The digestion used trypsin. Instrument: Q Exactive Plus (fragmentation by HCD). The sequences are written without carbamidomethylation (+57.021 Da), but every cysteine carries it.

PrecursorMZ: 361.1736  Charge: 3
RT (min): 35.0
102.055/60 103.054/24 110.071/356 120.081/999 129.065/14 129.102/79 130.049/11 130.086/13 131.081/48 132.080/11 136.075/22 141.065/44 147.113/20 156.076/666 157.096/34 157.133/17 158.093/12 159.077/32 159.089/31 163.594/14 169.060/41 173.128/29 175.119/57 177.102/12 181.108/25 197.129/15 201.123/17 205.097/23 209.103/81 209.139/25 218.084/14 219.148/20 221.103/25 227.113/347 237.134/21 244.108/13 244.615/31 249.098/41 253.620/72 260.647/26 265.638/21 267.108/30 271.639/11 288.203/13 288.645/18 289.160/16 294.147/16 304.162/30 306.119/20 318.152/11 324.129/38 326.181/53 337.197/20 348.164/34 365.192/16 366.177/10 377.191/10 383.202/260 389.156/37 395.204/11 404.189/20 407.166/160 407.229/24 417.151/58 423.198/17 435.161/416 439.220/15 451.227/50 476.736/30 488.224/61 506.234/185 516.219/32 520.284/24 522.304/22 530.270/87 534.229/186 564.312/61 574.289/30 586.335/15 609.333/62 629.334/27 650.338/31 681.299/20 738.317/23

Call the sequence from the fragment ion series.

Given a precursor m/z of 361.1736 and a charge of 3+, the neutral mass equals 1080.499 Da.

y fragments, read from the C-terminus, starting with one water and one proton (19.018):
y1 156.076: +137.058 = H
y2 227.113: +71.037 = A
y3 326.181: +99.068 = V
y4 383.202: +57.021 = G
y5 530.270: +147.068 = F
y6 629.334: +99.064 = V
Subtract the last y ion from the whole peptide (MH+): 452.17 = a gap, left open

The steps fix <gap 452.17>VFGVAH, where a mass stands for residues that they leave open.

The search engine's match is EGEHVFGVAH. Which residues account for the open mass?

Gap 452.17 -> EGEH (452.166)
Peptide mass: 1080.499 Da (calculated).

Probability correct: 0.99
Labelled peaks: a1+ 102.055, Imm-H 110.071, Imm-F 120.081, int GV-CO 129.102, y1+ 156.076, int GV 157.096, a2+ 159.077, y3++ 163.594, b2-H2O+ 169.060, int FG-CO 177.102, int FG 205.097, y2-H2O+ 209.103, int HV-CO 209.139, b4-H2O++ 218.084, y2+ 227.113, int HV 237.134, int EH-H2O 249.098, y5++ 265.638, int EH 267.108, int VFG 304.162, int GEH-H2O 306.119, int GEH 324.129, y3+ 326.181, int EHV-H2O 348.164, y4-H2O+ 365.192, int EHV 366.177, y4+ 383.202, int GEHV 423.198, b4-H2O+ 435.161, y8-H2O++ 439.220, y9++ 476.736, y5+ 530.270, b5-H2O+ 534.229, y6+ 629.334, b6-H2O+ 681.299, b7-H2O+ 738.317